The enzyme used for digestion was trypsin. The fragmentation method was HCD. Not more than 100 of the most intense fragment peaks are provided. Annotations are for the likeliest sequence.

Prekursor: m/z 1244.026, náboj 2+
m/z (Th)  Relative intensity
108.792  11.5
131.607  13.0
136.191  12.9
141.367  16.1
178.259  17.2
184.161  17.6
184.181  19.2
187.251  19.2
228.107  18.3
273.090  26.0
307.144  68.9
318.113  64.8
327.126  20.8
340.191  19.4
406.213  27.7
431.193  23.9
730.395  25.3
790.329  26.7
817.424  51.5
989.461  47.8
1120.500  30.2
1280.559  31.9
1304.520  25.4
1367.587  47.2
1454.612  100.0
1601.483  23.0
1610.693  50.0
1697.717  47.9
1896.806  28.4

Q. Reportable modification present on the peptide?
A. Yes, the peptide carries carbamidomethylation on C5, carbamidomethylation on C14 and carbamidomethylation on C24.

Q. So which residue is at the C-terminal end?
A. K (lysine).

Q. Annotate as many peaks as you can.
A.
- 307.14: y2
- 406.21: y3
- 730.40: y7
- 817.42: y8
- 989.46: y10
- 1120.50: y11
- 1280.56: y12
- 1367.59: y13
- 1454.61: y14
- 1610.69: y16
- 1697.72: y17
- 1896.81: y20
- 318.11: b3
- 431.19: b4
- 790.33: b8

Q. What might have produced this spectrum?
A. DAMIC(+57.02)AGASGVSSC(+57.02)MGDSGGPLVC(+57.02)K - high

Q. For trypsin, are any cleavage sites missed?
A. No missed sites.

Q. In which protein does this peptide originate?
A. Chymotrypsinogen A (P00766, Bos taurus), residues 178 to 202 (not unique: other genes encoding it, 1).